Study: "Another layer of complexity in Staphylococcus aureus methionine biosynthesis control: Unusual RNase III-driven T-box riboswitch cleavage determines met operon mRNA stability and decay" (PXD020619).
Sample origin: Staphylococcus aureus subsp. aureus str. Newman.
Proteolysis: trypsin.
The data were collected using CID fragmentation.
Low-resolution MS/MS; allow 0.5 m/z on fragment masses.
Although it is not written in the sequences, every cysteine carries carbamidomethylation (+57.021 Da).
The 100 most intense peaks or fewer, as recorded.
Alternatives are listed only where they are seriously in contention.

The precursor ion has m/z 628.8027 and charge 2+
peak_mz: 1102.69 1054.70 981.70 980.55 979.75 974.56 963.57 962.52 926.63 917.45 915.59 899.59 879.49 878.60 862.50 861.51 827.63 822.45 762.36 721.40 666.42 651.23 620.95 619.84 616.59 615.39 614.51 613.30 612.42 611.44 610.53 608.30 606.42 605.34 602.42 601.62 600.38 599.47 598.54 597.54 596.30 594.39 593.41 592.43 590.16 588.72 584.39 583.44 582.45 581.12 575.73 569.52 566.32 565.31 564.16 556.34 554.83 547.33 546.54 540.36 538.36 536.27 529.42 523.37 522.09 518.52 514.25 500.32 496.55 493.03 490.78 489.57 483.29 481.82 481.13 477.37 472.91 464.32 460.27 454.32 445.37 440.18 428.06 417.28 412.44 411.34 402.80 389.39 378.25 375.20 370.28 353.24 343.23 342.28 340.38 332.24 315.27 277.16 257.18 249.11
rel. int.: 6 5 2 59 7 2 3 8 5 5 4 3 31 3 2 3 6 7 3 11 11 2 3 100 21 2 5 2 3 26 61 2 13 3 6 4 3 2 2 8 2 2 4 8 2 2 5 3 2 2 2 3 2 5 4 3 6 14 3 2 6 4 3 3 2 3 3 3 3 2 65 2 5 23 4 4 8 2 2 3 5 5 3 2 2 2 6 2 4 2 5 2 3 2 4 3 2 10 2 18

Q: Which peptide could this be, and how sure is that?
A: YLTGTDEHGQK(+8), 99%

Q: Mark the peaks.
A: a2 (249.11), b2 (277.16), y3 (340.38), b3 (378.25), b4-H2O (417.28), y4-NH3 (460.27), y4 (477.37), y9-H2O++ (481.82), y9++ (490.78), b5 (536.27), y10++ (547.33), y5 (606.42), parent-H2O++ (619.84), y6 (721.40), b7-H2O (762.36), y7 (822.45), y8-H2O (861.51), y8 (879.49), b8 (917.45), y9-H2O (962.52), b9 (974.56), y9 (980.55), y9 iso1 (981.70)

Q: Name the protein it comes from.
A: Methionine--tRNA ligase (metG, P67578), residues 46 to 56.

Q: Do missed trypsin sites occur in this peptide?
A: No, none.

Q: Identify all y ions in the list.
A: y3, y4, y5, y6, y7, y8, y9 and y10.

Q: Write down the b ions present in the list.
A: b2, b3, b5, b8 and b9.